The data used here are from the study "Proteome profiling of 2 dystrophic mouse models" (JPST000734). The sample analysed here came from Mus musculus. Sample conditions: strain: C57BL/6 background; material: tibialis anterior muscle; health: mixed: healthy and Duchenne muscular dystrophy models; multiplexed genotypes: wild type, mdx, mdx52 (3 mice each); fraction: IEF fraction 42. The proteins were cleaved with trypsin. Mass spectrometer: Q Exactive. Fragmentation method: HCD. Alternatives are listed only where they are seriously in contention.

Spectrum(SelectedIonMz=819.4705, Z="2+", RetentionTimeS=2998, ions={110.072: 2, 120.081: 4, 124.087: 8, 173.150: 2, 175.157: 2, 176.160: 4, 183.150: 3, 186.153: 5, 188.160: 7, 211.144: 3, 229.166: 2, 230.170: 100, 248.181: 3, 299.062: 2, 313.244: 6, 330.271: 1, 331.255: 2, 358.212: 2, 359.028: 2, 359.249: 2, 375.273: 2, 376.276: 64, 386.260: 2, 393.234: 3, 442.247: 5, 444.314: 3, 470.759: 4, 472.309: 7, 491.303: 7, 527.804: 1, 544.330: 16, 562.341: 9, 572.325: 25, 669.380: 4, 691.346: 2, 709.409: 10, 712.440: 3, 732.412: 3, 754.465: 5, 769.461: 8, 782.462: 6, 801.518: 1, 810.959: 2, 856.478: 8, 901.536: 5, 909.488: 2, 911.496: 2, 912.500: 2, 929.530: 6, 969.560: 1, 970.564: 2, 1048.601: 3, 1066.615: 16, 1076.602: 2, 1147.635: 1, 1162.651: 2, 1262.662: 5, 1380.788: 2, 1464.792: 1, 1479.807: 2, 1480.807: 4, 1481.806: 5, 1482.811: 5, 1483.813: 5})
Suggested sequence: (+229.16)-NK(+100.02)PLFFADK(+229.16) (confidence 0.90)
Modifications: a TMT 6/10/11-plex tag on the N-terminus, succinylation on K2 and a TMT 6/10/11-plex tag on K9
Formula: C72[13C]8H122N14[15N]2O20
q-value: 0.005
Organism: Mus musculus
Residues whose order the peaks leave open: N1-K2
Ion assignments:
376.276 y1
491.303 y2
562.341 y3
709.409 y4
856.478 y5
969.560 y6
1066.615 y7
572.325 b2
669.380 b3
782.462 b4
929.530 b5
1076.602 b6
1147.635 b7
1262.662 b8
359.249 y1-NH3
1048.601 y7-H2O
912.500 b5-NH3
544.330 a2
754.465 a4
901.536 a5
810.959 p-NH3++
183.150 internal-PL-CO
211.144 internal-PL
358.212 internal-PLF
691.346 internal-PLFFAD
120.081 imm. F
230.170 cleaved tag
970.564 y6 isotope